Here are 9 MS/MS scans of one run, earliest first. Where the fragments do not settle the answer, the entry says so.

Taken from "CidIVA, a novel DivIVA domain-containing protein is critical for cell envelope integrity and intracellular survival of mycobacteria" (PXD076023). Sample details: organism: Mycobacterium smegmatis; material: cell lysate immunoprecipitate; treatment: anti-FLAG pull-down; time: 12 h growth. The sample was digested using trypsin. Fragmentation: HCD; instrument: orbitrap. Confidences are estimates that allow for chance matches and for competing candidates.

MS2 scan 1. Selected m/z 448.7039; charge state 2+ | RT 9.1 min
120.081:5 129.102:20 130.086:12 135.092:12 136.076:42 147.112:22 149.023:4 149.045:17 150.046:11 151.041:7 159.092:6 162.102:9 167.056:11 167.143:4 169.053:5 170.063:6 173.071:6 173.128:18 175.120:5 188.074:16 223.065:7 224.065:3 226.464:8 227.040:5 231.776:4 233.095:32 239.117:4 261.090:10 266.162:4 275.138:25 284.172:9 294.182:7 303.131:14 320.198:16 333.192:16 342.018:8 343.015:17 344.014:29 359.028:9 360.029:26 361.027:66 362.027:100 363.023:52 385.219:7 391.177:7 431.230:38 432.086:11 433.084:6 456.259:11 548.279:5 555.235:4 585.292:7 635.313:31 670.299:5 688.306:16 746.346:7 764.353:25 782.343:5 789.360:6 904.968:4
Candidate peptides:
  MESSGAWK picked at isotope +1, 99%
Intensity explained: 21%
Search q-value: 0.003
Residues whose order the peaks leave open: S4-A6
Identified fragments:
120.081 5 ?
129.102 20 y1-H2O
130.086 12 y1-NH3
135.092 12 ?
136.076 42 ?
147.112 22 y1
149.023 4 ?
149.045 17 ?
150.046 11 ?
151.041 7 ?
159.092 6 immonium W
162.102 9 ?
167.056 11 ?
167.143 4 ?
169.053 5 ?
170.063 6 ?
173.071 6 ?
173.128 18 ?
175.120 5 ?
188.074 16 ?
223.065 7 ?
224.065 3 ?
226.464 8 ?
227.040 5 ?
231.776 4 ?
233.095 32 a2
239.117 4 ?
261.090 10 b2
266.162 4 ?
275.138 25 ?
284.172 9 ?
294.182 7 ?
303.131 14 ?
320.198 16 ?
333.192 16 y2
342.018 8 ?
343.015 17 ?
344.014 29 ?
359.028 9 ?
360.029 26 ?
361.027 66 ?
362.027 100 ?
363.023 52 ?
385.219 7 ?
391.177 7 ?
431.230 38 ?
432.086 11 ?
433.084 6 ?
456.259 11 ?
548.279 5 y5
555.235 4 ?
585.292 7 ?
635.313 31 y6
670.299 5 ?
688.306 16 ?
746.346 7 y7-H2O
764.353 25 y7
782.343 5 ?
789.360 6 ?
904.968 4 ?

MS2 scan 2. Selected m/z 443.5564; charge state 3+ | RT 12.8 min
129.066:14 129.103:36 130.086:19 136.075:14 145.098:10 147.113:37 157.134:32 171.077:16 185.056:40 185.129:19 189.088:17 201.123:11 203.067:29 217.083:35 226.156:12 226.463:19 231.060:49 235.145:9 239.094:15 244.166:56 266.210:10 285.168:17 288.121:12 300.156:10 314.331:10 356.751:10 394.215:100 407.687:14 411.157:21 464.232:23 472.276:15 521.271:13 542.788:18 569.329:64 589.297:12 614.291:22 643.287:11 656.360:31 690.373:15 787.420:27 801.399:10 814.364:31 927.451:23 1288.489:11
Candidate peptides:
  TDALLAEHGSEGK picked at isotope +1, 99%
Intensity explained: 27%
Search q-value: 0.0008
Residues whose order the peaks leave open: T1-D2, A6-E7, H8-G12
Identified fragments:
129.066 14 ?
129.103 36 y1-H2O
130.086 19 y1-NH3
136.075 14 ?
145.098 10 ?
147.113 37 y1
157.134 32 ?
171.077 16 ?
185.056 40 ?
185.129 19 ?
189.088 17 a2
201.123 11 ?
203.067 29 ?
217.083 35 b2
226.156 12 ?
226.463 19 ?
231.060 49 ?
235.145 9 ?
239.094 15 ?
244.166 56 ?
266.210 10 ?
285.168 17 ?
288.121 12 b3
300.156 10 internal DAL
314.331 10 ?
356.751 10 ?
394.215 100 ?
407.687 14 y8++
411.157 21 ?
464.232 23 y9++
472.276 15 ?
521.271 13 ?
542.788 18 ?
569.329 64 ?
589.297 12 ?
614.291 22 y6
643.287 11 ?
656.360 31 ?
690.373 15 ?
787.420 27 ?
801.399 10 ?
814.364 31 y8
927.451 23 y9
1288.489 11 ?

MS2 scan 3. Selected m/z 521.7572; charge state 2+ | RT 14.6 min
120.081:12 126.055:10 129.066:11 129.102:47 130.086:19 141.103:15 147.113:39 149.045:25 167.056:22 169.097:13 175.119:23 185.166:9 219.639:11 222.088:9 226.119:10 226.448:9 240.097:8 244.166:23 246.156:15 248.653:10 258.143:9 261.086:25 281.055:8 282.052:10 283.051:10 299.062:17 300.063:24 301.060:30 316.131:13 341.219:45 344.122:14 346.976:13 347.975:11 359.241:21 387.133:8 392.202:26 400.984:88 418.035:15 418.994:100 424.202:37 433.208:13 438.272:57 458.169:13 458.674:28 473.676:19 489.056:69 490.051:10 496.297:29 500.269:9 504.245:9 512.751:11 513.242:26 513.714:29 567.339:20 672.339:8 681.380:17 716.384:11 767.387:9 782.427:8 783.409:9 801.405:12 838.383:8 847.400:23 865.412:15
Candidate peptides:
  YN[Ammonia-loss]TNAHLAR, 70%
  other, 30%
Identified fragments:
120.081 12 ?
126.055 10 ?
129.066 11 ?
129.102 47 ?
130.086 19 ?
141.103 15 ?
147.113 39 ?
149.045 25 ?
167.056 22 ?
169.097 13 ?
175.119 23 y1
185.166 9 ?
219.639 11 ?
222.088 9 ?
226.119 10 ?
226.448 9 ?
240.097 8 ?
244.166 23 ?
246.156 15 y2
248.653 10 y4++
258.143 9 ?
261.086 25 b2
281.055 8 ?
282.052 10 ?
283.051 10 ?
299.062 17 ?
300.063 24 ?
301.060 30 ?
316.131 13 ?
341.219 45 ?
344.122 14 b3-H2O
346.976 13 ?
347.975 11 ?
359.241 21 y3
387.133 8 ?
392.202 26 ?
400.984 88 ?
418.035 15 ?
418.994 100 ?
424.202 37 ?
433.208 13 ?
438.272 57 ?
458.169 13 b4-H2O
458.674 28 ?
473.676 19 ?
489.056 69 ?
490.051 10 ?
496.297 29 y4
500.269 9 ?
504.245 9 ?
512.751 11 p-H2O++
513.242 26 p-NH3++
513.714 29 ?
567.339 20 y5
672.339 8 ?
681.380 17 y6
716.384 11 ?
767.387 9 ?
782.427 8 y7
783.409 9 ?
801.405 12 ?
838.383 8 ?
847.400 23 ?
865.412 15 ?

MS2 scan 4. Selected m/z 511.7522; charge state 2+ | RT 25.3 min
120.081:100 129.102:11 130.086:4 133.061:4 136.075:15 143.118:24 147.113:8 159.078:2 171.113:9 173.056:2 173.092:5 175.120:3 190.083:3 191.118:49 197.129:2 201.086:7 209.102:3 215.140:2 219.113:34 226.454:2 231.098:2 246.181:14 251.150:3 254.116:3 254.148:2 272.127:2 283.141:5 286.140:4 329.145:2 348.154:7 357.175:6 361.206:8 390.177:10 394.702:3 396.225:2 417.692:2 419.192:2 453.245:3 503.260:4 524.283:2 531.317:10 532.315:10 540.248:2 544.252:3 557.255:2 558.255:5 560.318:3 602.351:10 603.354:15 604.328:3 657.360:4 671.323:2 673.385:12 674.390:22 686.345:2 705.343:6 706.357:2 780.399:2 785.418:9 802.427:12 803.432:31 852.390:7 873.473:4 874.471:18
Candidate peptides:
  GLM[Oxidation]TTIHAY, 70%
  other, 30%
Identified fragments:
120.081 100 ?
129.102 11 ?
130.086 4 ?
133.061 4 ?
136.075 15 immonium Y
143.118 24 a2
147.113 8 ?
159.078 2 ?
171.113 9 b2
173.056 2 ?
173.092 5 ?
175.120 3 ?
190.083 3 ?
191.118 49 ?
197.129 2 ?
201.086 7 ?
209.102 3 ?
215.140 2 ?
219.113 34 ?
226.454 2 ?
231.098 2 ?
246.181 14 ?
251.150 3 ?
254.116 3 ?
254.148 2 b3-CH4SO
272.127 2 ?
283.141 5 ?
286.140 4 ?
329.145 2 ?
348.154 7 ?
357.175 6 ?
361.206 8 ?
390.177 10 y3
394.702 3 ?
396.225 2 ?
417.692 2 y7-H2O++
419.192 2 b4
453.245 3 ?
503.260 4 y4
524.283 2 ?
531.317 10 ?
532.315 10 ?
540.248 2 ?
544.252 3 ?
557.255 2 ?
558.255 5 ?
560.318 3 ?
602.351 10 ?
603.354 15 ?
604.328 3 ?
657.360 4 ?
671.323 2 ?
673.385 12 ?
674.390 22 ?
686.345 2 ?
705.343 6 y6
706.357 2 ?
780.399 2 ?
785.418 9 ?
802.427 12 ?
803.432 31 ?
852.390 7 y7
873.473 4 ?
874.471 18 ?

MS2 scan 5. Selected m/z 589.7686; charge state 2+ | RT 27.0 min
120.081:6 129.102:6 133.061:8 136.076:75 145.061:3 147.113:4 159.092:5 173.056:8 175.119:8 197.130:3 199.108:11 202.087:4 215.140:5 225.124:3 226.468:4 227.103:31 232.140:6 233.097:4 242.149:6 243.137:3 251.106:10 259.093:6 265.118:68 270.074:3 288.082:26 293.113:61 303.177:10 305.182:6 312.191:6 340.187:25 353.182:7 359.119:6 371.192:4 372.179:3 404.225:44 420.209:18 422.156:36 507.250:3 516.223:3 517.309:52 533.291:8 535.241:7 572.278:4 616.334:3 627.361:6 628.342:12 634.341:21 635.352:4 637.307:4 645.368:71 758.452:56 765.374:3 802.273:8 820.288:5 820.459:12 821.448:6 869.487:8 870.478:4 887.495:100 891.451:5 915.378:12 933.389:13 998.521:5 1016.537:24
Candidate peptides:
  DGDAWTLN[Deamidated]GTK, 90%
Intensity explained: 12%
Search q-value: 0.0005
Residues whose order the peaks leave open: D1-G2, G9-T10
Identified fragments:
120.081 6 ?
129.102 6 y1-H2O
133.061 8 ?
136.076 75 ?
145.061 3 a2
147.113 4 y1
159.092 5 immonium W
173.056 8 b2
175.119 8 ?
197.130 3 ?
199.108 11 ?
202.087 4 ?
215.140 5 ?
225.124 3 ?
226.468 4 ?
227.103 31 ?
232.140 6 ?
233.097 4 ?
242.149 6 ?
243.137 3 ?
251.106 10 ?
259.093 6 ?
265.118 68 ?
270.074 3 b3-H2O
288.082 26 b3
293.113 61 ?
303.177 10 ?
305.182 6 y3
312.191 6 ?
340.187 25 ?
353.182 7 ?
359.119 6 b4
371.192 4 ?
372.179 3 ?
404.225 44 ?
420.209 18 y4
422.156 36 ?
507.250 3 ?
516.223 3 ?
517.309 52 ?
533.291 8 y5
535.241 7 ?
572.278 4 ?
616.334 3 y6-H2O
627.361 6 ?
628.342 12 ?
634.341 21 y6
635.352 4 ?
637.307 4 ?
645.368 71 ?
758.452 56 ?
765.374 3 ?
802.273 8 ?
820.288 5 ?
820.459 12 ?
821.448 6 ?
869.487 8 ?
870.478 4 ?
887.495 100 ?
891.451 5 y8
915.378 12 ?
933.389 13 ?
998.521 5 ?
1016.537 24 ?

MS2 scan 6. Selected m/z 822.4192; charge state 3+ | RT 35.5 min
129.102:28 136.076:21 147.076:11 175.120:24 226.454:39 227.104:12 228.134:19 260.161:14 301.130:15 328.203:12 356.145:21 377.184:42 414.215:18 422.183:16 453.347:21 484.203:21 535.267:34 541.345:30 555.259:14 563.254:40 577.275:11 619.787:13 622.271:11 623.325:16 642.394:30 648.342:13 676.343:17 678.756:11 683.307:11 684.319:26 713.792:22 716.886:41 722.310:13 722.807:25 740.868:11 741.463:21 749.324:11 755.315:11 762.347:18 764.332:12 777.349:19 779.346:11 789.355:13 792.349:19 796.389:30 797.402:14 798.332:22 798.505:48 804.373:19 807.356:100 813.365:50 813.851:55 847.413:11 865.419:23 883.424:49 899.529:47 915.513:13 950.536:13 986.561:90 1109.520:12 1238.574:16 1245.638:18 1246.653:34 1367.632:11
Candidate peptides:
  STTHQQLSPEEQLSTGVTPGLVR, 90%
Intensity explained: 31%
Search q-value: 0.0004
Residues whose order the peaks leave open: S1-Q5, P9-E10, Q12-L13, T15-G16, P19-V22
Identified fragments:
129.102 28 ?
136.076 21 ?
147.076 11 ?
175.120 24 y1
226.454 39 ?
227.104 12 ?
228.134 19 ?
260.161 14 ?
301.130 15 ?
328.203 12 ?
356.145 21 internal PEE
377.184 42 ?
414.215 18 ?
422.183 16 ?
453.347 21 ?
484.203 21 internal PEEQ
535.267 34 ?
541.345 30 y5
555.259 14 b5
563.254 40 ?
577.275 11 ?
619.787 13 b11++
622.271 11 ?
623.325 16 ?
642.394 30 y6
648.342 13 ?
676.343 17 ?
678.756 11 ?
683.307 11 b6
684.319 26 internal PEEQLS
713.792 22 ?
716.886 41 ?
722.310 13 ?
722.807 25 ?
740.868 11 ?
741.463 21 y7
749.324 11 ?
755.315 11 ?
762.347 18 ?
764.332 12 ?
777.349 19 ?
779.346 11 ?
789.355 13 ?
792.349 19 ?
796.389 30 b7
797.402 14 ?
798.332 22 ?
798.505 48 ?
804.373 19 ?
807.356 100 ?
813.365 50 ?
813.851 55 ?
847.413 11 ?
865.419 23 b8-H2O
883.424 49 b8
899.529 47 y9
915.513 13 ?
950.536 13 ?
986.561 90 y10
1109.520 12 b10
1238.574 16 b11
1245.638 18 ?
1246.653 34 ?
1367.632 11 ?

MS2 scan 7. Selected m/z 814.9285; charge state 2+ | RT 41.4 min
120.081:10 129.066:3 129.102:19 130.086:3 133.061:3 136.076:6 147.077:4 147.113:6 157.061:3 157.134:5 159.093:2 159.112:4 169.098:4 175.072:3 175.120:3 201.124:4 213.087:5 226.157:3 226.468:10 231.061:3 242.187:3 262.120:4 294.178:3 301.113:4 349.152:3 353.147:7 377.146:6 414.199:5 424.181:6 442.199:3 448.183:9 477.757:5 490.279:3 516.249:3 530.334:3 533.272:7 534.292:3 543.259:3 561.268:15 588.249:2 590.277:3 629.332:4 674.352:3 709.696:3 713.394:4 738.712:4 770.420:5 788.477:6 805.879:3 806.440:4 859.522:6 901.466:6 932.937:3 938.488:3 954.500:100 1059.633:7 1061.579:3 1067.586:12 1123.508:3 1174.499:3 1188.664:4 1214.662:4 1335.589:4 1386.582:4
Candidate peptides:
  ALDGGFIPSGPSGSPLR picked at isotope +1, 90%
Intensity explained: 48%
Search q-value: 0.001
Residues whose order the peaks leave open: A1-G5, P8-S9, P11-L16
Identified fragments:
120.081 10 immonium F
129.066 3 ?
129.102 19 ?
130.086 3 ?
133.061 3 ?
136.076 6 ?
147.077 4 ?
147.113 6 ?
157.061 3 ?
157.134 5 a2
159.093 2 ?
159.112 4 ?
169.098 4 ?
175.072 3 ?
175.120 3 y1
201.124 4 ?
213.087 5 ?
226.157 3 ?
226.468 10 ?
231.061 3 ?
242.187 3 ?
262.120 4 internal GGF
294.178 3 ?
301.113 4 ?
349.152 3 ?
353.147 7 ?
377.146 6 internal DGGF
414.199 5 b5
424.181 6 ?
442.199 3 ?
448.183 9 ?
477.757 5 y10++
490.279 3 ?
516.249 3 ?
530.334 3 ?
533.272 7 a6
534.292 3 y11++
543.259 3 b6-H2O
561.268 15 b6
588.249 2 ?
590.277 3 ?
629.332 4 ?
674.352 3 b7
709.696 3 ?
713.394 4 y7
738.712 4 ?
770.420 5 y8
788.477 6 ?
805.879 3 ?
806.440 4 ?
859.522 6 ?
901.466 6 ?
932.937 3 ?
938.488 3 ?
954.500 100 y10
1059.633 7 ?
1061.579 3 ?
1067.586 12 y11
1123.508 3 ?
1174.499 3 ?
1188.664 4 ?
1214.662 4 y12
1335.589 4 ?
1386.582 4 ?

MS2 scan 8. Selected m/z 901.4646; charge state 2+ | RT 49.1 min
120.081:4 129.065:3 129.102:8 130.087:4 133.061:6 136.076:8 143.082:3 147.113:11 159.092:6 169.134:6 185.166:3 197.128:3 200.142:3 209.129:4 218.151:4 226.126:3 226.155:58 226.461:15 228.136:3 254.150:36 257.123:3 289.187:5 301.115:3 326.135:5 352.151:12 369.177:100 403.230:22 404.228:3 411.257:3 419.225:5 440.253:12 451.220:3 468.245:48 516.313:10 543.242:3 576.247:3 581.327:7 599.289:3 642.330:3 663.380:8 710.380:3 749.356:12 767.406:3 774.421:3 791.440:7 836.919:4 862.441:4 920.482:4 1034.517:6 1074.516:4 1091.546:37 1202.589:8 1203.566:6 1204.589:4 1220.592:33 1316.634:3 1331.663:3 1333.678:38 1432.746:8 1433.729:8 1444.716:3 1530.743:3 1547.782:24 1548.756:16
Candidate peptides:
  KHAMLEM[Oxidation]NARSLQQK picked at isotope +1, 98%
Intensity explained: 35%
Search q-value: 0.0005
Residues whose order the peaks leave open: H2-M4, M7-S11
Identified fragments:
120.081 4 ?
129.065 3 ?
129.102 8 y1-H2O
130.087 4 y1-NH3
133.061 6 ?
136.076 8 ?
143.082 3 ?
147.113 11 y1
159.092 6 ?
169.134 6 ?
185.166 3 ?
197.128 3 ?
200.142 3 ?
209.129 4 ?
218.151 4 ?
226.126 3 ?
226.155 58 ?
226.461 15 ?
228.136 3 ?
254.150 36 ?
257.123 3 ?
289.187 5 ?
301.115 3 ?
326.135 5 ?
352.151 12 ?
369.177 100 ?
403.230 22 y3
404.228 3 ?
411.257 3 ?
419.225 5 ?
440.253 12 ?
451.220 3 b4-NH3
468.245 48 b4
516.313 10 y4
543.242 3 ?
576.247 3 ?
581.327 7 b5
599.289 3 ?
642.330 3 ?
663.380 8 ?
710.380 3 ?
749.356 12 ?
767.406 3 ?
774.421 3 ?
791.440 7 ?
836.919 4 y14++
862.441 4 ?
920.482 4 ?
1034.517 6 ?
1074.516 4 y9-NH3
1091.546 37 y9
1202.589 8 y10-H2O
1203.566 6 y10-NH3
1204.589 4 ?
1220.592 33 y10
1316.634 3 ?
1331.663 3 ?
1333.678 38 y11
1432.746 8 ?
1433.729 8 ?
1444.716 3 ?
1530.743 3 ?
1547.782 24 ?
1548.756 16 ?

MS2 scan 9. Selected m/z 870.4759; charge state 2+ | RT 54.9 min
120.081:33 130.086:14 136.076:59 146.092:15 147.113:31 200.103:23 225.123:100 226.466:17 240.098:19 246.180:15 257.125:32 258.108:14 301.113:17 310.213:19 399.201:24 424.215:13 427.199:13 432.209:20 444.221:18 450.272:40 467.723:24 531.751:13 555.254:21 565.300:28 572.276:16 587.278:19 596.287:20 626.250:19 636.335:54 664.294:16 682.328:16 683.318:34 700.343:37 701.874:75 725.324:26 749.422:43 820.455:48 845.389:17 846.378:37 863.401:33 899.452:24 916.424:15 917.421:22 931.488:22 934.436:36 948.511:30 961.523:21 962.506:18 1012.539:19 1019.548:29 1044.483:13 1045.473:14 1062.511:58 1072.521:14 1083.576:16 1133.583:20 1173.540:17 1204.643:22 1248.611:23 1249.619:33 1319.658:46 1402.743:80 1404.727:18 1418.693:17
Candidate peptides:
  [Formyl]-VPIPTGSVTDLTAELAK, 40%
  other, 60%
Identified fragments:
120.081 33 ?
130.086 14 y1-NH3
136.076 59 ?
146.092 15 ?
147.113 31 y1
200.103 23 ?
225.123 100 b2
226.466 17 ?
240.098 19 ?
246.180 15 ?
257.125 32 ?
258.108 14 ?
301.113 17 ?
310.213 19 a3
399.201 24 ?
424.215 13 ?
427.199 13 ?
432.209 20 ?
444.221 18 ?
450.272 40 ?
467.723 24 ?
531.751 13 ?
555.254 21 ?
565.300 28 ?
572.276 16 ?
587.278 19 ?
596.287 20 ?
626.250 19 ?
636.335 54 ?
664.294 16 ?
682.328 16 ?
683.318 34 ?
700.343 37 ?
701.874 75 y14++
725.324 26 ?
749.422 43 ?
820.455 48 ?
845.389 17 ?
846.378 37 ?
863.401 33 ?
899.452 24 ?
916.424 15 ?
917.421 22 ?
931.488 22 ?
934.436 36 ?
948.511 30 ?
961.523 21 y9
962.506 18 ?
1012.539 19 ?
1019.548 29 ?
1044.483 13 ?
1045.473 14 ?
1062.511 58 ?
1072.521 14 ?
1083.576 16 ?
1133.583 20 ?
1173.540 17 ?
1204.643 22 y12
1248.611 23 ?
1249.619 33 ?
1319.658 46 ?
1402.743 80 y14
1404.727 18 ?
1418.693 17 ?